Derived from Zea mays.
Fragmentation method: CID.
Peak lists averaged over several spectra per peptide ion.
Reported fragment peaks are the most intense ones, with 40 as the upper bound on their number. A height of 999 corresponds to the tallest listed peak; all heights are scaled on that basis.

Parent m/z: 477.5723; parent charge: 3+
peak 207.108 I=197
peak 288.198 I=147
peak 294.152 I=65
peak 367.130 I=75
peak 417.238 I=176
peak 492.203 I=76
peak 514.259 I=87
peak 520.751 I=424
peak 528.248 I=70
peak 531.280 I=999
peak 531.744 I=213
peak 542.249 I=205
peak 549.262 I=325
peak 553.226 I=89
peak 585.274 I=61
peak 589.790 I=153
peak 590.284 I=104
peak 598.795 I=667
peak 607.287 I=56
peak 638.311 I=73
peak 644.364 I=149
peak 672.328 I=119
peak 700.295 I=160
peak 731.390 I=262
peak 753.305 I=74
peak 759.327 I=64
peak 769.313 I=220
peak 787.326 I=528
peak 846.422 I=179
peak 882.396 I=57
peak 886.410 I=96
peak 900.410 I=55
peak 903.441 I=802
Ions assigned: 207.108 = a2, 288.198 = y2, 294.152 = internal VGH, 367.130 = internal GHGD, 417.238 = y3, 514.259 = y4-NH3, 520.751 = y9(2+), 528.248 = b5, 531.280 = y4, 549.262 = y10(2+), 585.274 = b6, 589.790 = y11-H2O(2+), 590.284 = y11-NH3(2+), 598.795 = y11(2+), 644.364 = y5, 672.328 = y12(2+), 700.295 = b7, 731.390 = y6, 759.327 = a8, 769.313 = b8-H2O, 787.326 = b8, 846.422 = y7, 882.396 = b9-H2O, 886.410 = y8-NH3, 900.410 = b9, 903.441 = y8
Leading candidate: SFVGHGDSINEIR
Reliability: 0.99
Bond coverage: 11 of 12 | Protein: Polycomb group protein FIE2 (FIE2, Q8VZY6) | Residues: 128-140 | Order not fixed by the main ion series: I12-R13